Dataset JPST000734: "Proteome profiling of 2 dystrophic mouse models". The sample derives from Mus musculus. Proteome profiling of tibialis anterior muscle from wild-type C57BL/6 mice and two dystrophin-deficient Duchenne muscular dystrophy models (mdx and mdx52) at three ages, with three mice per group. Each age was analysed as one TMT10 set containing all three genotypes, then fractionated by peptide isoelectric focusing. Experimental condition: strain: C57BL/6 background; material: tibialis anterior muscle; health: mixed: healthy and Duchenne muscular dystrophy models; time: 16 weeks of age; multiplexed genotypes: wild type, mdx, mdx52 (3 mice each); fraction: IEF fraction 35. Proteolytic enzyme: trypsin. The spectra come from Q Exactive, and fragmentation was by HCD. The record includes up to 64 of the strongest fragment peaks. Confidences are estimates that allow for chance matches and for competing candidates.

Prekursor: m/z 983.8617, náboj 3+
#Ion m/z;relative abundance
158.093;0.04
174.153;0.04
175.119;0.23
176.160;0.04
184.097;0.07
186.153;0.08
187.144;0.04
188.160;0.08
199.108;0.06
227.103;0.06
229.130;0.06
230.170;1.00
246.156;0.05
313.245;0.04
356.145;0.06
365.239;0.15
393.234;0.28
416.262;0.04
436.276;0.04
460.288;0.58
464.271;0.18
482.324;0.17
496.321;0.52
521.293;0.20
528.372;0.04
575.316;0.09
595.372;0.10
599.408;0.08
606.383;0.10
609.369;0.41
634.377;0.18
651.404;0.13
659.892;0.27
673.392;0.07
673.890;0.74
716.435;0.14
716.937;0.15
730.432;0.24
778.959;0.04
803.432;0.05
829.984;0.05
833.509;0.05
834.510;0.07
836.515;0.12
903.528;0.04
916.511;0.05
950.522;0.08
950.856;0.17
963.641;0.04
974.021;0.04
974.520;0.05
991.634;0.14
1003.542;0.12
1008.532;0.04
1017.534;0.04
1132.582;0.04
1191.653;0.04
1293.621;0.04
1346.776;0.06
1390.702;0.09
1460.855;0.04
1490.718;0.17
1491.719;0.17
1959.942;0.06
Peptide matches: {"[TMT6plex]-YAGLK[TMT6plex]PEELPTC[Carbamidomethyl]ESLK[Succinyl]DTIAR": "highly likely, 90%"}
Monoisotopic mass: 2948.5571 Da | Mass error: +2.1 ppm | Explained intensity: 74% | Cleavages seen: 17 of 20 | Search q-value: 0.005 | Protein: Phosphoglycerate mutase 2 (Pgam2, O70250) | Position in protein: 142-162 | Taxon: Mus musculus | Residues the ladder does not order: P6-E7, T11-C12, T18-I19
Matched peaks:
y1-NH3 158.09
y1 175.12
internal PT 199.11
internal PE 227.10
y2-NH3 229.13
intact tag 230.17
y2 246.16
internal PEE 356.15
a1 365.24
b1 393.23
a2 436.28
y4 460.29
b2 464.27
b5^2 496.32
b3 521.29
internal GLK[TMT6plex] 528.37
y5 575.32
internal AGLK[TMT6plex] 599.41
a4 606.38
b7^2 609.37
b4 634.38
b8^2 673.89
b9^2 730.43
b10^2 778.96
y6 803.43
y7 916.51
a5 963.64
b13^2 974.02
b13^2 iso1 974.52
b5 991.63
y8 1003.54
b14-H2O^2 1008.53
b14^2 1017.53
y9 1132.58
b8 1346.78
y12 1490.72
y12 iso1 1491.72